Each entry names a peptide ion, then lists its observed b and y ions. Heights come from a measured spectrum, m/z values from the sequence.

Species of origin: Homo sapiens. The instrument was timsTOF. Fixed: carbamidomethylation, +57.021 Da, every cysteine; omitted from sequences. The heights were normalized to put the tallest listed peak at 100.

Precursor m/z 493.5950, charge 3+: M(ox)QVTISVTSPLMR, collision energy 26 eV
BEGIN PEAKS
419.243/63 (y3)
476.217/85 (b4)
589.301/67 (b5)
602.342/100 (y11^2)
775.402/29 (b7)
890.476/65 (y8)
END PEAKS

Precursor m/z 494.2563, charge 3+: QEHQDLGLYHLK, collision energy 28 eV
BEGIN PEAKS
260.197/58 (y2)
280.663/100 (y4^2)
319.630/60 (b5^2)
560.319/71 (y4)
638.253/50 (b5)
673.403/35 (y5)
676.852/27 (y11^2)
730.425/87 (y6)
751.337/44 (b6)
958.536/44 (y8)
END PEAKS

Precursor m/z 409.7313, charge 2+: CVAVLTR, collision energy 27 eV
BEGIN PEAKS
276.167/24 (y2)
331.143/22 (b3)
389.251/14 (y3)
430.212/24 (b4)
488.319/83 (y4)
559.356/100 (y5)
658.425/54 (y6)
END PEAKS

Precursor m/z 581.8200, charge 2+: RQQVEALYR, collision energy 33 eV
BEGIN PEAKS
413.226/94 (b3)
522.303/91 (y4)
641.337/91 (b5)
651.346/62 (y5)
712.374/91 (b6)
825.458/54 (b7)
988.521/56 (b8)
1006.532/100 (y8)
END PEAKS

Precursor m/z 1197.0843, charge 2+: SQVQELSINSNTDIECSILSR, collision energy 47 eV
BEGIN PEAKS
572.267/75 (b5)
685.352/73 (b6)
772.384/85 (b7)
864.424/23 (y7)
885.468/52 (b8)
999.511/100 (b9)
1307.626/64 (y11)
1508.701/28 (y13)
END PEAKS

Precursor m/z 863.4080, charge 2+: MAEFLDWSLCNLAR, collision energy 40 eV
BEGIN PEAKS
332.127/33 (b3)
473.283/17 (y4)
479.196/33 (b4)
592.280/26 (b5)
633.314/16 (y5)
707.307/60 (b6)
746.398/52 (y6)
833.430/100 (y7)
893.386/13 (b7)
980.418/10 (b8)
1019.509/25 (y8)
1093.502/39 (b9)
1134.536/14 (y9)
1247.620/23 (y10)
1253.533/22 (b10)
1394.688/8 (y11)
1480.660/15 (b12)
1523.731/12 (y12)
END PEAKS

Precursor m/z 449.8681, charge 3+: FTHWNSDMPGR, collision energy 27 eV
BEGIN PEAKS
249.123/49 (b2)
329.193/100 (y3)
343.656/30 (b5^2)
386.182/22 (b3)
460.234/91 (y4)
550.241/63 (y9^2)
572.262/62 (b4)
575.261/22 (y5)
662.293/16 (y6)
686.305/19 (b5)
773.337/22 (b6)
776.336/17 (y7)
888.363/39 (b7)
962.415/25 (y8)
END PEAKS

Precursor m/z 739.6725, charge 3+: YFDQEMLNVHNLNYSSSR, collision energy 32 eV
BEGIN PEAKS
262.151/19 (y2)
311.139/17 (b2)
426.166/16 (b3)
436.215/16 (y4)
539.257/30 (y9^2)
554.225/18 (b4)
588.791/19 (y10^2)
599.278/12 (y5)
645.813/100 (y11^2)
683.267/24 (b5)
702.355/49 (y12^2)
713.321/7 (y6)
752.848/20 (b12^2)
767.875/28 (y13^2)
814.308/18 (b6)
826.405/8 (y7)
832.396/46 (y14^2)
891.401/11 (b14^2)
896.426/15 (y15^2)
927.392/18 (b7)
940.448/24 (y8)
953.939/22 (y16^2)
1027.473/28 (y17^2)
1041.435/31 (b8)
1077.507/8 (y9)
1140.503/17 (b9)
1176.576/11 (y10)
1290.619/16 (y11)
END PEAKS

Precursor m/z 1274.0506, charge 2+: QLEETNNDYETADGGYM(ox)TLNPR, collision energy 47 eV
BEGIN PEAKS
272.172/100 (y2)
386.215/61 (y3)
499.299/25 (y4)
601.283/30 (b5)
747.382/35 (y6)
1024.488/40 (y9)
1139.515/45 (y10)
1210.552/48 (y11)
1236.501/21 (b10)
1337.549/85 (b11)
END PEAKS

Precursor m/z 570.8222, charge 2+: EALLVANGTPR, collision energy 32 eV
BEGIN PEAKS
201.087/69 (b2)
272.172/56 (y2)
314.171/28 (b3)
373.219/19 (y3)
427.255/35 (b4)
430.241/56 (y4)
544.284/35 (y5)
615.321/100 (y6)
714.389/100 (y7)
827.473/60 (y8)
940.557/25 (y9)
END PEAKS

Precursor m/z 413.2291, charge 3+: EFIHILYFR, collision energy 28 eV
BEGIN PEAKS
322.187/55 (y2)
390.202/20 (b3)
424.742/46 (y6^2)
481.285/44 (y7^2)
485.251/100 (y3)
527.261/20 (b4)
554.819/53 (y8^2)
598.335/88 (y4)
711.419/46 (y5)
848.478/33 (y6)
END PEAKS

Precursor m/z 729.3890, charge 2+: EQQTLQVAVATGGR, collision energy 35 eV
BEGIN PEAKS
258.108/12 (b2)
289.162/19 (y3)
386.167/72 (b3)
390.210/8 (y4)
461.247/44 (y5)
487.215/14 (b4)
560.315/28 (y6)
600.299/39 (b5)
631.352/64 (y7)
728.357/31 (b6)
730.421/100 (y8)
827.426/19 (b7)
858.479/81 (y9)
898.463/25 (b8)
971.563/26 (y10)
997.531/12 (b9)
1072.611/31 (y11)
1169.616/14 (b11)
1200.670/14 (y12)
END PEAKS

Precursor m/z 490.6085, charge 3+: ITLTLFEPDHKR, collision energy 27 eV
BEGIN PEAKS
429.271/44 (b4)
440.273/46 (y3)
571.801/98 (y9^2)
628.343/100 (y10^2)
652.353/59 (y5)
678.867/47 (y11^2)
781.395/35 (y6)
END PEAKS

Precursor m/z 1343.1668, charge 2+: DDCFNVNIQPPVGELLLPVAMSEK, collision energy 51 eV
BEGIN PEAKS
363.187/37 (y3)
494.228/43 (y4)
565.265/36 (y5)
652.203/70 (b5)
751.272/51 (b6)
761.386/31 (y7)
865.315/100 (b7)
874.470/66 (y8)
978.399/38 (b8)
987.554/36 (y9)
1106.457/43 (b9)
1399.631/34 (b12)
1579.876/27 (y15)
END PEAKS